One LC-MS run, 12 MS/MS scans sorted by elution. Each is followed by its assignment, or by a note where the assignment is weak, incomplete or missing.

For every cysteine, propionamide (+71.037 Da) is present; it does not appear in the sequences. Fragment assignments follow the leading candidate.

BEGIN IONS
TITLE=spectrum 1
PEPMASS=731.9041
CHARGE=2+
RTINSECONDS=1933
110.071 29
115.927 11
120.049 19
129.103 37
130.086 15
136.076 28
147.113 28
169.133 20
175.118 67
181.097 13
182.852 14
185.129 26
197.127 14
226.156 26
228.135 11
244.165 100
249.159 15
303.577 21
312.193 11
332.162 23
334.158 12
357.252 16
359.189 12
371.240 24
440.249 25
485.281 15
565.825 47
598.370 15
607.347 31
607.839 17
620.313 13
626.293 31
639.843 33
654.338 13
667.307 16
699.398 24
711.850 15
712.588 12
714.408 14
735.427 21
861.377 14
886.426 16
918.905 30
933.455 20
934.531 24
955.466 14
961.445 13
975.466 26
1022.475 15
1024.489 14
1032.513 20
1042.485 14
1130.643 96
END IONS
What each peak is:
| m/z | ion |
|---|---|
| 110.07 | immonium H |
| 175.12 | y1 |
| 185.13 | b2 |
| 332.16 | b3 |
| 371.24 | y3 |
| 485.28 | y4 |
| 565.83 | y10++ |
| 598.37 | y5 |
| 735.43 | y6 |
| 934.53 | y8 |
| 1130.64 | y10 |
Sequence: ALM[+15.9949]PVAQHLNPVR at M+1 - very high
Theoretical neutral mass: 1460.7922 Da | Matched intensity: 31% | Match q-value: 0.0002 | Protein's organism: Bos taurus | Neutral mass: 1461.794 Da (M+1 peak)

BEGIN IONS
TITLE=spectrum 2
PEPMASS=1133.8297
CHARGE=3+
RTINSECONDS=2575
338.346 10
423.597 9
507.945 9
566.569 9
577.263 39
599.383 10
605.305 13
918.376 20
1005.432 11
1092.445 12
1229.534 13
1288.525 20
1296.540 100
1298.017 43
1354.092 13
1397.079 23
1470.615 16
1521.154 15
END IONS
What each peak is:
| m/z | ion |
|---|---|
| 577.26 | y7 |
| 918.38 | y10 |
| 1005.43 | y11 |
| 1092.45 | y12 |
| 1229.53 | y13 |
| 1288.53 | y27-NH3++ |
| 1354.09 | b27++ |
| 1397.08 | y29++ |
| 1470.62 | y30++ |
| 1521.15 | y31++ |
Sequence: AAQSTFSIPN[+0.9840]SSSGPYGSQDSVHSSPEDGGSSGGR at M+1 - low; or AAQSTFSIPNSSSGPYGSQDSVHSSPEDGGSSGGR at M+2 - very low; or AAQSTFSIPNSSSGPYGSQ[+0.9840]DSVHSSPEDGGSSGGR at M+1 - very low
Protein's organism: Bos taurus | Neutral mass: 3398.467 Da (M+1 peak)

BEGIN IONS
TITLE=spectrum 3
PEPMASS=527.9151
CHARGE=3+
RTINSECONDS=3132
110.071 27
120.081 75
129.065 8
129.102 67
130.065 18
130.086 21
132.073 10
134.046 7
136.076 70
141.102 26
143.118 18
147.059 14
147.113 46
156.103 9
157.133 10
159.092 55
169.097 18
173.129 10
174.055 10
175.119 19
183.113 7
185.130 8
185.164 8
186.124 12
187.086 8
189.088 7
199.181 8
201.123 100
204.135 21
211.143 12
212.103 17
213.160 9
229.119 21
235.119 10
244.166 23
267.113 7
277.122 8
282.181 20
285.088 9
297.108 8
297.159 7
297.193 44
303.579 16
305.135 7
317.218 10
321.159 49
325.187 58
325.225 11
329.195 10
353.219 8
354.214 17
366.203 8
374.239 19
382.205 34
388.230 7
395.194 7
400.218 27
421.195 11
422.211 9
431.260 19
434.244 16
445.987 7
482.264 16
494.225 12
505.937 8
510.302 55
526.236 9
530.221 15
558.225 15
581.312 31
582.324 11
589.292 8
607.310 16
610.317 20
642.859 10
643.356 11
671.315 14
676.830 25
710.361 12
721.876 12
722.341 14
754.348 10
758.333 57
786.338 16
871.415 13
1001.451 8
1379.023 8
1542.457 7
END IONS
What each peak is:
| m/z | ion |
|---|---|
| 129.10 | y1-H2O |
| 130.09 | y1-NH3 |
| 141.10 | a2 |
| 147.11 | y1 |
| 159.09 | immonium W |
| 169.10 | b2 |
| 277.12 | y2-NH3 |
| 282.18 | b3 |
| 325.23 | a4 |
| 353.22 | b4 |
| 395.19 | y3 |
| 482.26 | b5 |
| 494.23 | y4-CH4SO |
| 558.23 | y4 |
| 582.32 | a6 |
| 607.31 | y5-CH4SO |
| 610.32 | b6 |
| 671.32 | y5 |
| 722.34 | y6-CH4SO |
| 786.34 | y6 |
Sequence: APLAEQWDLM[+31.9898]TM[+15.9949]K - high
Theoretical neutral mass: 1580.7215 Da | Error: +1.3 ppm | Matched intensity: 25% | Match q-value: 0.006 | Protein's organism: Bos taurus | Neutral mass: 1580.723 Da

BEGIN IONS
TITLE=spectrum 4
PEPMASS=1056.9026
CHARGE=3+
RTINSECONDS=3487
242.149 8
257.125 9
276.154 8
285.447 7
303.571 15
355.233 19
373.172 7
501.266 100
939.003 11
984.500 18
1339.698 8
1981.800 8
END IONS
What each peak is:
| m/z | ion |
|---|---|
| 242.15 | int(LQ) |
| 257.13 | int(QQ) |
| 276.15 | y2 |
| 355.23 | b3 |
| 501.27 | y4 |
| 939.00 | y17-H2O++ |
| 984.50 | y8 |
| 1339.70 | y11 |
Sequence: LLQIAGISPHGNALGASVQQQVNQQIPQEK at M+2 - low; or LLQIAGISPHGN[+0.9840]ALGASVQQQVNQQIPQEK at M+1 - very low
Neutral mass: 3167.686 Da (M+2 peak)

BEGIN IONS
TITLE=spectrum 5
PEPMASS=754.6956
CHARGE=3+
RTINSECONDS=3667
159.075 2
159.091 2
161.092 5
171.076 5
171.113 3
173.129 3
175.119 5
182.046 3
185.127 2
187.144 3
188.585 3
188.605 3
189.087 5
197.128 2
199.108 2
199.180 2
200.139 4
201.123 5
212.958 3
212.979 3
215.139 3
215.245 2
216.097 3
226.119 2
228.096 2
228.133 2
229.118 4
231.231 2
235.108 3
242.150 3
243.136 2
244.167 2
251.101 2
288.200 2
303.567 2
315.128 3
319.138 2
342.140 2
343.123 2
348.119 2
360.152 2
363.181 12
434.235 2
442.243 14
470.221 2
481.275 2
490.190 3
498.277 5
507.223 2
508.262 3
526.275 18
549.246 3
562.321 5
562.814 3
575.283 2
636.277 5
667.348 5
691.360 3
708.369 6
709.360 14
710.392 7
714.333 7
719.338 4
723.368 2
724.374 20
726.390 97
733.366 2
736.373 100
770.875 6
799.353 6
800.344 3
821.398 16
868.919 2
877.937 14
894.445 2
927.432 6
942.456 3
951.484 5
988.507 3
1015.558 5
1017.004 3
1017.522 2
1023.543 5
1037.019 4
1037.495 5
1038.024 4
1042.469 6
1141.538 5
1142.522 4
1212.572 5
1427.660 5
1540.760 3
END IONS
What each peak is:
| m/z | ion |
|---|---|
| 161.09 | a2 |
| 171.08 | b2-H2O |
| 175.12 | y1 |
| 189.09 | b2 |
| 228.10 | b3-H2O |
| 319.14 | int(GNF) |
| 342.14 | b4-H2O |
| 343.12 | b4-NH3 |
| 360.15 | b4 |
| 363.18 | y3 |
| 490.19 | b5-NH3 |
| 507.22 | b5 |
| 549.25 | y5 |
| 636.28 | y6 |
| 714.33 | y13++ |
| 723.37 | b14-NH3++ |
| 770.88 | y14++ |
| 799.35 | y7 |
| 821.40 | y15++ |
| 877.94 | y16++ |
| 927.43 | y8 |
| 942.46 | y17-H2O++ |
| 951.48 | y17++ |
| 1037.02 | y19++ |
| 1042.47 | y9 |
| 1141.54 | y10 |
| 1212.57 | y11 |
| 1427.66 | y13 |
| 1540.76 | y14 |
Sequence: STGNFLTLSQAVDKYSADGMR at M+1 - high; or STGN[+0.9840]FLTLSQAVDKYSADGMR - very low
Theoretical neutral mass: 2260.0794 Da | Matched intensity: 25% | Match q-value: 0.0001 | Protein's organism: Bos taurus | Neutral mass: 2261.065 Da (M+1 peak)

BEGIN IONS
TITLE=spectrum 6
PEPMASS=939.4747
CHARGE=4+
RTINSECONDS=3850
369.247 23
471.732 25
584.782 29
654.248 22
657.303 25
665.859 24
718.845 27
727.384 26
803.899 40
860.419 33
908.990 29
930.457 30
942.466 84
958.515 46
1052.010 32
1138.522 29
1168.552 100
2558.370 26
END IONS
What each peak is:
| m/z | ion |
|---|---|
| 471.73 | y8++ |
| 584.78 | y10++ |
| 908.99 | b16++ |
| 942.47 | y8 |
| 958.52 | b17++ |
| 1168.55 | y10 |
Sequence: M[+15.9949]VIIDHGLQTLTHEVIVPNSGWEPEPNEDSKPR at M+1 - low
Neutral mass: 3753.870 Da (M+1 peak)

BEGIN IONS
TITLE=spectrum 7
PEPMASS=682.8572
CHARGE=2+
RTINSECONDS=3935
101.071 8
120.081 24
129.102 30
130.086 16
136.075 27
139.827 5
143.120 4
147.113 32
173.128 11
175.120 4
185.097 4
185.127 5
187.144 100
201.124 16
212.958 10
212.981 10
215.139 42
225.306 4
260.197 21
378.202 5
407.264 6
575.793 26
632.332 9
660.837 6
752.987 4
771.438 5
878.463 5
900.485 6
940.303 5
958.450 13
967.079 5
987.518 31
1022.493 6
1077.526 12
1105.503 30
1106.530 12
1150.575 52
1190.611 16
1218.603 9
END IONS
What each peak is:
| m/z | ion |
|---|---|
| 120.08 | immonium F |
| 129.10 | y1-H2O |
| 130.09 | y1-NH3 |
| 136.08 | immonium Y |
| 147.11 | y1 |
| 187.14 | a2 |
| 215.14 | b2 |
| 260.20 | y2 |
| 378.20 | b3 |
| 407.26 | y3 |
| 575.79 | y10++ |
| 632.33 | y11++ |
| 900.49 | y8 |
| 958.45 | b9 |
| 987.52 | y9 |
| 1150.58 | y10 |
| 1190.61 | a11 |
| 1218.60 | b11 |
Sequence: TLYSEATGLFIK + a sodium ion in place of a proton (+21.982 Da) (site open) - high
Protein's organism: Bos taurus | Neutral mass: 1363.700 Da

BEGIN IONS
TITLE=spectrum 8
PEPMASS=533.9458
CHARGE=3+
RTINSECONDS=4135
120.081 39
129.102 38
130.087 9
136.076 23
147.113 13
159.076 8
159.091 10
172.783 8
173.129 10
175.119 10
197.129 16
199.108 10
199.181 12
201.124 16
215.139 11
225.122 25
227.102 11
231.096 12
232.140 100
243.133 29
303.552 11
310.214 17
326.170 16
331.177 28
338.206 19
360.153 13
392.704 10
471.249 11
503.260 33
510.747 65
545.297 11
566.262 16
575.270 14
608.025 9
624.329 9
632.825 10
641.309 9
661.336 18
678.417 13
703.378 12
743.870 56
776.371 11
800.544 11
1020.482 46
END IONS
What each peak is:
| m/z | ion |
|---|---|
| 120.08 | immonium F |
| 159.09 | immonium W |
| 175.12 | y1 |
| 197.13 | a2 |
| 199.11 | int(EP-CO) |
| 215.14 | int(LE-CO) |
| 225.12 | b2 |
| 227.10 | int(EP) |
| 232.14 | y2 |
| 243.13 | int(LE) |
| 310.21 | a3 |
| 331.18 | y5++ |
| 338.21 | b3 |
| 360.15 | int(PFD) |
| 510.75 | y8++ |
| 566.26 | y9-H2O++ |
| 575.27 | y9++ |
| 661.34 | y5 |
| 743.87 | y12++ |
| 776.37 | y6 |
| 1020.48 | y8 |
Sequence: LQ[-17.0265]LLEPFDKWDGR - moderate
Neutral mass: 1598.816 Da

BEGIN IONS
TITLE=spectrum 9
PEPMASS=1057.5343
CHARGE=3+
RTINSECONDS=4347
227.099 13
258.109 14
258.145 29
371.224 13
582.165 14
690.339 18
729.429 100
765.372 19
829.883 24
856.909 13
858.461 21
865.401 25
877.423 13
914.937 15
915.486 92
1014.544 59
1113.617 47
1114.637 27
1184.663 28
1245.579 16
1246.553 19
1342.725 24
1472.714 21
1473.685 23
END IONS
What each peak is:
| m/z | ion |
|---|---|
| 227.10 | int(EP) |
| 258.11 | int(GEA) |
| 258.15 | int(VAS) |
| 729.43 | y7 |
| 765.37 | b14++ |
| 829.88 | b15++ |
| 858.46 | y8 |
| 865.40 | b16++ |
| 914.94 | b17++ |
| 915.49 | y9 |
| 1014.54 | y10 |
| 1113.62 | y11 |
| 1184.66 | y12 |
| 1245.58 | b10 |
| 1342.73 | y14 |
| 1472.71 | b13 |
Sequence: ILTVED[-18.0106]HYYEGGIGEAVASAVVGEPGVTVTR - very low; or ILT[-18.0106]VEDHYYEGGIGEAVASAVVGEPGVTVTR - very low; or ILTVE[-18.0106]DHYYEGGIGEAVASAVVGEPGVTVTR - very low; or ILTVEDHYYE[-18.0106]GGIGEAVASAVVGEPGVTVTR - very low
Neutral mass: 3169.581 Da

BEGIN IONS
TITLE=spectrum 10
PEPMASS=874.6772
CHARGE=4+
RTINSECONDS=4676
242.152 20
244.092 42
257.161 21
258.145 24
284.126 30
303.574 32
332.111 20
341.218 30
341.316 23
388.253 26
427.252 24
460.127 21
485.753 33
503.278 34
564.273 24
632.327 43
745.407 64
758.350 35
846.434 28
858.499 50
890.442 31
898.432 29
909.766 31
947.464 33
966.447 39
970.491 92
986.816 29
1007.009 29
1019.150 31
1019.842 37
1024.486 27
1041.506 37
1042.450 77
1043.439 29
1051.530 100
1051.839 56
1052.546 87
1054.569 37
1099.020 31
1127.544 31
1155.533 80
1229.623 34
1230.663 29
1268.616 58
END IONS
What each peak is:
| m/z | ion |
|---|---|
| 257.16 | y2-H2O |
| 258.15 | y2-NH3 |
| 284.13 | int(PDA) |
| 332.11 | int(DSE) |
| 388.25 | y3 |
| 503.28 | y4 |
| 632.33 | y5 |
| 745.41 | y6 |
| 858.50 | y7 |
| 1041.51 | y18-NH3++ |
| 1042.45 | b8 |
| 1127.54 | a9 |
| 1155.53 | b9 |
| 1229.62 | y10 |
| 1268.62 | b10 |
Sequence: YIDRDSEYLLQENEPDATLDQQLLEDLQK at M+1 - high
Theoretical neutral mass: 3493.6737 Da | Matched intensity: 37% | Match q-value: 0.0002 | Protein's organism: Bos taurus | Neutral mass: 3494.680 Da (M+1 peak)

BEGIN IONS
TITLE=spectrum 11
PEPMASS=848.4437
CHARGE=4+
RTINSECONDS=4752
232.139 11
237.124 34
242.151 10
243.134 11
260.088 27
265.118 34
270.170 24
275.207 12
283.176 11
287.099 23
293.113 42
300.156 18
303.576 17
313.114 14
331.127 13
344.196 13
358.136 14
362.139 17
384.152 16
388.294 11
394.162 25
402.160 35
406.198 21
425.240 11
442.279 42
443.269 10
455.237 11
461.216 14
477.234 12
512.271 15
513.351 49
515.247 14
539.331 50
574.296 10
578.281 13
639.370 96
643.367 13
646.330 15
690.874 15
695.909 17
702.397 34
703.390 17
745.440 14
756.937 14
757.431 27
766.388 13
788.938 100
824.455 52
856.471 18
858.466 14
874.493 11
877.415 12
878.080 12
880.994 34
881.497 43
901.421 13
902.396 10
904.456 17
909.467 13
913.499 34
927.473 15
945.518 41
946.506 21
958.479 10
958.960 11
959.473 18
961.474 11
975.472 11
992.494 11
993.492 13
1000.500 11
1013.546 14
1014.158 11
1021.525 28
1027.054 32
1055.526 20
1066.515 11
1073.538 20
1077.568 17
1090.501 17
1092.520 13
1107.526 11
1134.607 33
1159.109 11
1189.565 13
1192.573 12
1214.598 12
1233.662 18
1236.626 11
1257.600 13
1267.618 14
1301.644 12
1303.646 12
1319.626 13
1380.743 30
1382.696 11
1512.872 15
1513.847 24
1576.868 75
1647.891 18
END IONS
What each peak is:
| m/z | ion |
|---|---|
| 275.21 | y2 |
| 344.20 | int(PVF) |
| 388.29 | y3 |
| 394.16 | int(TYE) |
| 406.20 | int(YEI) |
| 425.24 | b4-H2O |
| 477.23 | int(YEIA) |
| 512.27 | b5-H2O |
| 643.37 | b6 |
| 690.87 | y11++ |
| 745.44 | y6 |
| 756.94 | y13-CH4SO++ |
| 757.43 | y13-CH4SO++ M+1 |
| 788.94 | y13++ |
| 824.46 | y14++ |
| 856.47 | y7-H2O |
| 858.47 | b8 |
| 874.49 | y7 |
| 880.99 | y15++ |
| 881.50 | y15++ M+1 |
| 927.47 | b9-H2O |
| 945.52 | y16++ |
| 1021.53 | y8 |
| 1027.05 | y17++ |
| 1055.53 | b10-H2O |
| 1073.54 | b10 |
| 1077.57 | y18++ |
| 1134.61 | y9 |
| 1159.11 | y19++ |
| 1214.60 | y20-NH3++ |
| 1233.66 | y10 |
| 1236.63 | b11 |
| 1319.63 | b12-H2O |
| 1380.74 | y11 |
| 1512.87 | y13-CH4SO |
| 1576.87 | y13 |
| 1647.89 | y14 |
Sequence: IVTESLNTSQYTYEIAPVFVLM[+15.9949]EEEVLKK at M+1 - very high
Theoretical neutral mass: 3388.7364 Da | Matched intensity: 43% | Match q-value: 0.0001 | Protein's organism: Bos taurus | Neutral mass: 3389.746 Da (M+1 peak)

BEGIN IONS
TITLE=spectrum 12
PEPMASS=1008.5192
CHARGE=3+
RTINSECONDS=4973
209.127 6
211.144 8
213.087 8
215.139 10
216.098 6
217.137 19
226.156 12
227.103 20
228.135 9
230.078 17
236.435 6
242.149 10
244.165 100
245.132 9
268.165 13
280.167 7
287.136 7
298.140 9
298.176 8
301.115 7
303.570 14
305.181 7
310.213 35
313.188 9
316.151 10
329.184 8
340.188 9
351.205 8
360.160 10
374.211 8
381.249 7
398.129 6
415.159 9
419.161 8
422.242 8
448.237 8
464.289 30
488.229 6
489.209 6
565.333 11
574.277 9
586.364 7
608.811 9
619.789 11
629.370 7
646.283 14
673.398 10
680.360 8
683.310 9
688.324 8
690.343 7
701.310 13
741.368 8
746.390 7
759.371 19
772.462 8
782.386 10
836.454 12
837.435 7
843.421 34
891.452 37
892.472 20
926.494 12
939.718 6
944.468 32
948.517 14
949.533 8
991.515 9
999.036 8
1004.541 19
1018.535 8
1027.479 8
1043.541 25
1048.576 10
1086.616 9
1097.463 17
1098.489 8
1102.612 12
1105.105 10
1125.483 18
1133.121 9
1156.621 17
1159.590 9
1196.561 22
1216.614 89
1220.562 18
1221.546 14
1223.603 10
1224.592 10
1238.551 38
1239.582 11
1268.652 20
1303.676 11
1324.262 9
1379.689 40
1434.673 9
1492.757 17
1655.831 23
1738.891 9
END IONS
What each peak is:
| m/z | ion |
|---|---|
| 226.16 | y2-H2O |
| 228.14 | int(GAV) |
| 244.17 | y2 |
| 310.21 | int(VIP) |
| 329.18 | y6++ |
| 381.25 | int(AVIP) |
| 629.37 | int(PVLATF) |
| 843.42 | y8 |
| 944.47 | y9 |
| 949.53 | y18++ |
| 1043.54 | y10 |
| 1125.48 | b11 |
| 1156.62 | y11 |
| 1220.56 | b12-H2O |
| 1221.55 | b12-NH3 |
| 1238.55 | b12 |
| 1303.68 | y12 |
| 1434.67 | b14 |
Sequence: MSVSM[+15.9949]TMNGAVIPVLATFIVTGEEQGVPK at M+1 - low; or MSVSMTM[+15.9949]NGAVIPVLATFIVTGEEQGVPK at M+1 - low
Protein's organism: Bos taurus | Neutral mass: 3022.536 Da (M+1 peak)

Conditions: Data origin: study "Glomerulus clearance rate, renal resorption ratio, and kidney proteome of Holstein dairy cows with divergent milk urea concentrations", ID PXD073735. Species: Bos taurus. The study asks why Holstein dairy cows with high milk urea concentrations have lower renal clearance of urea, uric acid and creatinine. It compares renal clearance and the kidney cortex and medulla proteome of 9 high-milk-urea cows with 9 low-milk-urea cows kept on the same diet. Conditions of this sample: strain: German Holstein; material: kidney cortex and medulla; medium: total mixed ration, 15% crude protein. Digestion enzyme: trypsin. Spectra from Q Exactive HF.